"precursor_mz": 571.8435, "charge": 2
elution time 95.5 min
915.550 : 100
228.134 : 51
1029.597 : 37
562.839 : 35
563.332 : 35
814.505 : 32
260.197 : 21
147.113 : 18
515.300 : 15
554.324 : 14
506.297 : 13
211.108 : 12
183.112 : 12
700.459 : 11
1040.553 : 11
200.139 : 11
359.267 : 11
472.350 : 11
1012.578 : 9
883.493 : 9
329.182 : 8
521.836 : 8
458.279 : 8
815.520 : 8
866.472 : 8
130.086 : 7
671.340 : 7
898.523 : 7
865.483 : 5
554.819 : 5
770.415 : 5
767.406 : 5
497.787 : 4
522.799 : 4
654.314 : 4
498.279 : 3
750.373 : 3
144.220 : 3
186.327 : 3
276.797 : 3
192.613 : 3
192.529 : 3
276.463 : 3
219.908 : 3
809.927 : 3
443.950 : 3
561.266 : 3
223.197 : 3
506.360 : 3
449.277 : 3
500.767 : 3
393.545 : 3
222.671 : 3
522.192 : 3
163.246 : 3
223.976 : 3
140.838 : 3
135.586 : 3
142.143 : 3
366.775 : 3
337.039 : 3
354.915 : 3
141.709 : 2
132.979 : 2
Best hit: LNTNK[Succinyl]LVIK - 0.99
PTMs: succinylation on K5; Calculated mass: 1141.6707 Da; Mass error: +1.6 ppm; Explained intensity: 74%; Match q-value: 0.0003; Residues whose order the peaks leave open: none
Fragment assignments:
y1: 147.113
y2: 260.197
y3: 359.267
y4: 472.350
y5: 700.459
y6: 814.505
y7: 915.550
y7^2: 458.279
y8: 1029.597
y8^2: 515.300
b2: 228.134
b3: 329.182
b5: 671.340
b7: 883.493
y1-NH3: 130.086
y7-NH3: 898.523
y7-H2O^2: 449.277
y8-NH3: 1012.578
y8-H2O^2: 506.297
b2-NH3: 211.108
b5-NH3: 654.314
b7-H2O: 865.483
a2: 200.139
prec-H2O^2: 562.839
prec-NH3^2: 563.332

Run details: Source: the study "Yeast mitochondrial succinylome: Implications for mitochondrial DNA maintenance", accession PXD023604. The sample is from Saccharomyces cerevisiae. Conditions of this sample: material: mitochondria (mitoplasts); genotype: wild type; extract: anti-succinyllysine enrichment. The enzyme used for digestion was trypsin. Instrument: LTQ Orbitrap Elite, HCD.